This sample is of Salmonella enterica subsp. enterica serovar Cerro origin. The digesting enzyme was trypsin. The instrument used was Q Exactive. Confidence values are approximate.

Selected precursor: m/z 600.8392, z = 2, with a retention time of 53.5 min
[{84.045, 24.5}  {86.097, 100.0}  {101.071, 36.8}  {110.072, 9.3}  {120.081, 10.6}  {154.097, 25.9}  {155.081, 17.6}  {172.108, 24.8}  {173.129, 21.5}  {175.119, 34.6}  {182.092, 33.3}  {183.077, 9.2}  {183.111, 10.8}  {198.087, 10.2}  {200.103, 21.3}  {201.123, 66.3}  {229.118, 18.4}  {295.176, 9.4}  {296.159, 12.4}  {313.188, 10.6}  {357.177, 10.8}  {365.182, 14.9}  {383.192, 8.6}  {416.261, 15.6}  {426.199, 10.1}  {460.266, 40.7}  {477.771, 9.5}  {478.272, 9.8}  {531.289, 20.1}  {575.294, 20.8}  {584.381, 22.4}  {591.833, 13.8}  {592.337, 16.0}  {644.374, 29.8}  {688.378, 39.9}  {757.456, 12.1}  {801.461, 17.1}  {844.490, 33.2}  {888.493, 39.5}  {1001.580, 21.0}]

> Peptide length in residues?
Residue count: 10.

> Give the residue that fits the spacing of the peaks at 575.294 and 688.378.
Subtraction gives 113.084, which matches the residue mass of leucine or isoleucine (L/I) (113.084).

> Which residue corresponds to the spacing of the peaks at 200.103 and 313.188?
A residue mass of 113.084, that of leucine or isoleucine (L/I), matches the observed gap of 113.085.

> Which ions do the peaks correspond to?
{"175.119": "y1", "460.266": "y3", "575.294": "y4", "688.378": "y5", "801.461": "y6", "888.493": "y7", "1001.580": "y8", "200.103": "b2", "313.188": "b3", "182.092": "b2-H2O", "183.077": "b2-NH3", "295.176": "b3-H2O", "296.159": "b3-NH3", "383.192": "b4-NH3", "101.071": "a1", "172.108": "a2", "591.833": "precursor-H2O^2", "173.129": "int(LS-CO)", "183.111": "int(LS-H2O)", "201.123": "int(LS)", "229.118": "int(LD)", "84.045": "Imm-Q-NH3", "86.097": "Imm-L/I", "592.337": "precursor-H2O^2 13C"}

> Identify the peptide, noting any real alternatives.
{"QALSILDWVR": "99%"}

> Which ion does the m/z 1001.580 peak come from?
The identity of the m/z 1001.580 peak is y8: the last 8 residues (LSILDWVR), charge 1+.

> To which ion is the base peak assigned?
The ion observed at m/z 86.097 is Imm-L/I. It represents the immonium ion of leucine or isoleucine.

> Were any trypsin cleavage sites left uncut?
It has none.

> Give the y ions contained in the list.
y1, y3, y4, y5, y6, y7 and y8.